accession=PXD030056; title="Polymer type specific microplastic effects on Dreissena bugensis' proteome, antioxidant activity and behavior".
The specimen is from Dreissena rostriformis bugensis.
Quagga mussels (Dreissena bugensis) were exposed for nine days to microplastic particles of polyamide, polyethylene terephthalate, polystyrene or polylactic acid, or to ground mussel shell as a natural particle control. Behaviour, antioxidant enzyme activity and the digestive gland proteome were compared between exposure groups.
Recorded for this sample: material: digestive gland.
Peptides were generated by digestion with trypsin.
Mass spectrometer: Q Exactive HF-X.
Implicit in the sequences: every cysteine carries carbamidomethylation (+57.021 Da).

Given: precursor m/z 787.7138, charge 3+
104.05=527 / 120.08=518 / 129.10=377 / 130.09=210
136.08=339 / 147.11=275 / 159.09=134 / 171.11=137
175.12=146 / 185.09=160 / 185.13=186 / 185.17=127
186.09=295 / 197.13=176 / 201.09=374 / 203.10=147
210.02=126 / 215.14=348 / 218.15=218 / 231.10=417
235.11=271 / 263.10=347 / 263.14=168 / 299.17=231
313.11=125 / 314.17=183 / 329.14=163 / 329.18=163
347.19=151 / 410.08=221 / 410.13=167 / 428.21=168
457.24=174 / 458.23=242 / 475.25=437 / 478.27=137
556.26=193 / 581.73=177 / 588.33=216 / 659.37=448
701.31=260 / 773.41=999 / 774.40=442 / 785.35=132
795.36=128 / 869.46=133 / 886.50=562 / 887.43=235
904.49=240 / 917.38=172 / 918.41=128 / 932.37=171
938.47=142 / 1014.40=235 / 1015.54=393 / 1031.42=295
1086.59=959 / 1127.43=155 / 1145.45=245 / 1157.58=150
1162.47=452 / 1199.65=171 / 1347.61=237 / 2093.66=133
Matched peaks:
| m/z | ion |
|---|---|
| 147.11 | y1 |
| 218.15 | y2 |
| 347.19 | y3 |
| 475.25 | y4 |
| 588.33 | y5 |
| 659.37 | y6 |
| 773.41 | y7 |
| 886.50 | y8 |
| 1015.54 | y9 |
| 1086.59 | y10 |
| 1199.65 | y11 |
| 231.10 | b2 |
| 458.23 | b4 |
| 701.31 | b6 |
| 917.38 | b8 |
| 1031.42 | b9 |
| 1162.47 | b10 |
| 129.10 | y1-H2O |
| 130.09 | y1-NH3 |
| 329.18 | y3-H2O |
| 457.24 | y4-H2O |
| 869.46 | y8-NH3 |
| 785.35 | b7-NH3 |
| 1014.40 | b9-NH3 |
| 1145.45 | b10-NH3 |
| 203.10 | a2 |
| 185.13 | int(IA) |
| 186.09 | int(NA) |
| 201.09 | int(AE) |
| 299.17 | int(INA) |
| 314.17 | int(IAE) |
| 329.14 | int(QEA) |
| 428.21 | int(AEIN) |
| 104.05 | Imm-M |
Sequence: TELNNETDNMIAEINALQEAK
Posterior probability: 99%
Competing matches: nothing close
Mods: none; Formula: C97H161N27O39S; Backbone bonds with an ion: 16 of 20; Protein: Tektin (DPMN_034403, A0A9D4M8L3); Protein positions: 176-196; Neutral mass: 2360.120 Da; Order not shown by the fragments: T1-E2, L3-N4, N5-E6, T7-D8